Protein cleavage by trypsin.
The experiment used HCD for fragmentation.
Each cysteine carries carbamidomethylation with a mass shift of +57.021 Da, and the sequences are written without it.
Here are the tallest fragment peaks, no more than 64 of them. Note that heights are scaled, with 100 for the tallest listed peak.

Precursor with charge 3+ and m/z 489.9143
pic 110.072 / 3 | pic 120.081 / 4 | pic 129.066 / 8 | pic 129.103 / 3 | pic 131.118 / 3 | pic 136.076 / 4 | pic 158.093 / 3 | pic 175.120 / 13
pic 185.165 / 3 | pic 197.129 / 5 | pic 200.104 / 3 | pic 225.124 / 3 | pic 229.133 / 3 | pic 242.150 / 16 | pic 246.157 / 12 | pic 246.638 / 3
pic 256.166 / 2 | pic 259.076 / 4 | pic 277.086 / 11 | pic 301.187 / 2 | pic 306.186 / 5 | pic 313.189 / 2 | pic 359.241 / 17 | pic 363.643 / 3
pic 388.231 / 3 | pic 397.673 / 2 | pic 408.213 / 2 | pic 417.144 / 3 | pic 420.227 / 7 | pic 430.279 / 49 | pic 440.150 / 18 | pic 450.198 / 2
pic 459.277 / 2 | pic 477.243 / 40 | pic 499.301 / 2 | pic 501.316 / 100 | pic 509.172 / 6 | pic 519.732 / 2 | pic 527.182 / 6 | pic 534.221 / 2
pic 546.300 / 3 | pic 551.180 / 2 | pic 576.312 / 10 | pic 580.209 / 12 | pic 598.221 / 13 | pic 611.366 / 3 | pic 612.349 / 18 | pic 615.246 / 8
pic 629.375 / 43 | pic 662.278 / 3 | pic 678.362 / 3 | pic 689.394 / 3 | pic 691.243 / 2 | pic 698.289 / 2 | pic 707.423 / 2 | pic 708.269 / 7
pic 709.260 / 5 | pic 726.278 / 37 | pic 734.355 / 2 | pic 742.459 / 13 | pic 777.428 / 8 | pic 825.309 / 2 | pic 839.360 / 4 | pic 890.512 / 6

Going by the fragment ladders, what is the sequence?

The precursor's neutral mass is 1466.721 Da, given m/z 489.9143 and charge 3+.

y ladder, starting at 19.018 for water plus a proton, read from the C-terminus:
y1 175.120: +156.102 = R
y2 246.157: +71.037 = A
y3 359.241: +113.084 = L/I
y4 430.279: +71.038 = A
y5 501.316: +71.037 = A
y6 629.375: +128.059 = Q
y7 742.459: +113.084 = L/I
Final y -> MH+: 725.27 = a gap that this step does not resolve

b series read N-terminus first; origin at a proton (1.007):
b2 277.086: +276.079 = a gap, perhaps E + M(+15.99)
b3 440.150: +163.064 = Y
b4 527.182: +87.032 = S
b5 598.221: +71.039 = A
b6 726.278: +128.057 = Q
b7 839.360: +113.082 = L/I

The steps fix [gap 276.079]YSAQLQAALAR, where a mass stands for residues that they leave open. I and L are not distinguished.

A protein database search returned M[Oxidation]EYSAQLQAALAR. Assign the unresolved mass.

Gap 276.079 -> M[Oxidation]E (276.078)
Total: 1466.719 Da calculated, 1466.721 Da from the precursor.

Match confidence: 0.99
Fragment annotation: 136.076 Imm-Y; 158.093 y1-NH3; 175.120 y1; 200.104 int(AQ); 229.133 y2-NH3; 242.150 int(QL); 246.157 y2; 256.166 int(AAL); 259.076 b2-H2O; 277.086 b2; 313.189 int(AQL); 359.241 y3; 430.279 y4; 440.150 b3; 450.198 int(YSAQ); 501.316 y5; 509.172 b4-H2O; 527.182 b4; 534.221 b5-CH4SO; 580.209 b5-H2O; 598.221 b5; 612.349 y6-NH3; 629.375 y6; 662.278 b6-CH4SO; 698.289 a6; 708.269 b6-H2O; 726.278 b6; 742.459 y7; 839.360 b7